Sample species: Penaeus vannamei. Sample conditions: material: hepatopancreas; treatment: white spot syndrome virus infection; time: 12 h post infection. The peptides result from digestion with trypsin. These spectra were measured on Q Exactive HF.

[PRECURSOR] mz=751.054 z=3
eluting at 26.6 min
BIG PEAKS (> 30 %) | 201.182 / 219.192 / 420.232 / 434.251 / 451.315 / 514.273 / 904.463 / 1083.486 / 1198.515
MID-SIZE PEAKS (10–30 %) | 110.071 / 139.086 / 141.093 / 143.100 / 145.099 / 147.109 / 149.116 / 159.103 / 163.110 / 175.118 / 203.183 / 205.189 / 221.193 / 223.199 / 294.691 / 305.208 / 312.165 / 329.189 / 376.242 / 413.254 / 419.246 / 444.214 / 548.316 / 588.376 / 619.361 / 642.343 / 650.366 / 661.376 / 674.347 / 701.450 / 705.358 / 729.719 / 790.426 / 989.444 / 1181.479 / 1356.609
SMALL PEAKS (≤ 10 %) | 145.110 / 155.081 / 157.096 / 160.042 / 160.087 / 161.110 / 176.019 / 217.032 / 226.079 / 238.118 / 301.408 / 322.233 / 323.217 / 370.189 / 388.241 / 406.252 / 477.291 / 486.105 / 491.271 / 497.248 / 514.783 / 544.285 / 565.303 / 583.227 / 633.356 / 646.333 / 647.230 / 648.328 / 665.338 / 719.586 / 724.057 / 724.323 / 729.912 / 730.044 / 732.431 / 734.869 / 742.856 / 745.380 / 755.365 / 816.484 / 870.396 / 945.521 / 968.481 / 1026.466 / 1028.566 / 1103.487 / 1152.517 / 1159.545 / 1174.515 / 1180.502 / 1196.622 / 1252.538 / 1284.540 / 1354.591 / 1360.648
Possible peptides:
#1 [iTRAQ8plex]-EGGIENPGTM[Oxidation]EDIHK[iTRAQ8plex]	near certain, 98%
Modifications: an iTRAQ 8-plex tag on the N-terminus, oxidation on M10 and an iTRAQ 8-plex tag on K15 | Explained intensity: 24% | Bonds covered: 10 of 14 | Protein: Uncharacterized protein (C7M84_024975, A0A423TZK3) | Protein positions: 58-72 | Precursor neutral mass: 2250.140 Da | Order taken from the database: G3-I4, P7-M10
Annotated peaks:
b6 904.46
y1 451.32
b1 434.25
y2 588.38
y2++ 294.69
b5 790.43
y9++ 674.35
imm. H 110.07
y9-CH4SO++ 642.34
b4 661.38
y3 701.45
parent-CH4SO+++ 729.72
internal-PGTM[Oxidation]ED 647.23
a1 406.25
y4 816.48
y5 945.52
y6-CH4SO 1028.57
y9-H2O++ 665.34
b2 491.27
parent-NH3+++ 745.38